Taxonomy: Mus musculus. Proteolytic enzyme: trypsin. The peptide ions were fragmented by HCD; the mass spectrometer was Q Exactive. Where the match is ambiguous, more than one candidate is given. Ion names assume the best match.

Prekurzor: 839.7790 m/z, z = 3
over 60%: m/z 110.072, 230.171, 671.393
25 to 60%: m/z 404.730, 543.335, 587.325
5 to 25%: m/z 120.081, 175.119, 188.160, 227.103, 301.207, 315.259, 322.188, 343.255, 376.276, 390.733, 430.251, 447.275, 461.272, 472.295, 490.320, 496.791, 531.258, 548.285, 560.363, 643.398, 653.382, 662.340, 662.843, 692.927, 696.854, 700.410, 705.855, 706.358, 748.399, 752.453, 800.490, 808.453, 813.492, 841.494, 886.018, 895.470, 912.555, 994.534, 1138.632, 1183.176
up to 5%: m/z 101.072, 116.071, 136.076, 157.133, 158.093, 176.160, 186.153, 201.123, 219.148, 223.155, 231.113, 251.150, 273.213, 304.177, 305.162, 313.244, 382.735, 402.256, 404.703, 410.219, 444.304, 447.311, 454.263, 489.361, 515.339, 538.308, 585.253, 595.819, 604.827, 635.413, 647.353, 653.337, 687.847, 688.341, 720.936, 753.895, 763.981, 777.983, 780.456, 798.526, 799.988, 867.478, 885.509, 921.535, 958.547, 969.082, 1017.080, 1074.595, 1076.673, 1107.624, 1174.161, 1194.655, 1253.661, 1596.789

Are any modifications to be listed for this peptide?
Yes; a TMT 6/10/11-plex tag on the N-terminus.

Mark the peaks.
- 175.119: y1
- 322.188: y2
- 548.285: y4
- 647.353: y5
- 748.399: y6
- 895.470: y7
- 994.534: y8
- 1107.624: y9
- 1194.655: y10
- 1596.789: y14
- 301.207: b1
- 430.251: b2
- 543.335: b3
- 671.393: b4
- 808.453: b5
- 404.730: b5^2
- 921.535: b6
- 461.272: b6^2
- 496.791: b7^2
- 604.827: b9^2
- 662.340: b10^2
- 705.855: b11^2
- 158.093: y1-NH3
- 304.177: y2-H2O
- 305.162: y2-NH3
- 531.258: y4-NH3
- 653.382: b4-H2O
- 538.308: b8-H2O^2
- 595.819: b9-H2O^2
- 653.337: b10-H2O^2
- 696.854: b11-H2O^2
- 273.213: a1
- 402.256: a2
- 515.339: a3
- 643.398: a4
- 780.456: a5
- 201.123: int SL
- 223.155: int HI-CO
- 227.103: int PE
- 251.150: int HI
- 101.072: Q immonium
- 110.072: H immonium
- 120.081: F immonium
- 230.171: intact tag
- 662.843: b10^2 M+1
- 706.358: b11^2 M+1

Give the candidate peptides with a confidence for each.
[TMT6plex]-AELQHIATDDSLVFTVPEFR
Est. probability: 99%
Other candidates: -